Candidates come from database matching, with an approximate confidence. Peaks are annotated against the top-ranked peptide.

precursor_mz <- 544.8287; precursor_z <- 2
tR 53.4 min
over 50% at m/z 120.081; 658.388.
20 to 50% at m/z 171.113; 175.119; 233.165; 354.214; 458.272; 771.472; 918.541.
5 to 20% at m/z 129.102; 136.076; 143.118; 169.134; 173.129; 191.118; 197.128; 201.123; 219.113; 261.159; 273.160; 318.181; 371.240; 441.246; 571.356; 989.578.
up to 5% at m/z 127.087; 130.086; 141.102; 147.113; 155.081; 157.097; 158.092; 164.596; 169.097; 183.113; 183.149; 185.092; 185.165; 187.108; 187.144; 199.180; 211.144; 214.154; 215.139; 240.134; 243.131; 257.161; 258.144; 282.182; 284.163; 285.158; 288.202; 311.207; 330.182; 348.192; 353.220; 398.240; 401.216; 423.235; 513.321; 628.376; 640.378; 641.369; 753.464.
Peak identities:
ion	m/z
y1 +R	175.119
y3 +PV	371.240
y4 +S	458.272
y5 +L	571.356
y6 +S	658.388
y7 +I	771.472
y8 +F	918.541
y9 +A	989.578
b2 +VA	171.113
b3 +F	318.181
y1-NH3	158.092
y2-NH3	257.161
y3-NH3	354.214
y4-NH3	441.246
y6-H2O	640.378
y7-H2O	753.464
a2	143.118
internal-SP-CO	157.097
internal-PV-CO	169.134
internal-IS-CO	173.129
internal-IS-H2O	183.113
internal-SP	185.092
internal-AF-CO	191.118
internal-PV	197.128
internal-IS	201.123
internal-AF	219.113
internal-FI-CO	233.165
internal-FI	261.159
internal-SPV	284.163
internal-FIS-H2O	330.182
internal-FIS	348.192
F immonium	120.081
Rank 1: VAFISLSPVR
Match probability: 99%
Modified residues: none
Formula: C51H85N13O13
Theoretical neutral mass: 1087.6390 Da
Precursor mass error: +3.5 ppm
Share of listed intensity explained: 82%
Backbone bonds with an ion: 8 of 9
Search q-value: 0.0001
Protein match: Ubinuclein-2 (UBN2, Q6ZU65)
Residues: 7-16
Species: Homo sapiens
Observed mass: 1087.643 Da
Order taken from the database: P8-V9

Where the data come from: This sample is of Homo sapiens origin. Recorded for this sample: strain: HEK293T; material: cells; genotype: overexpression of SFB-tagged ASF1B; treatment: bait: SFB-ASF1B; extract: tandem affinity purification. Cleavage enzyme: trypsin. Measured on Q Exactive HF (HCD).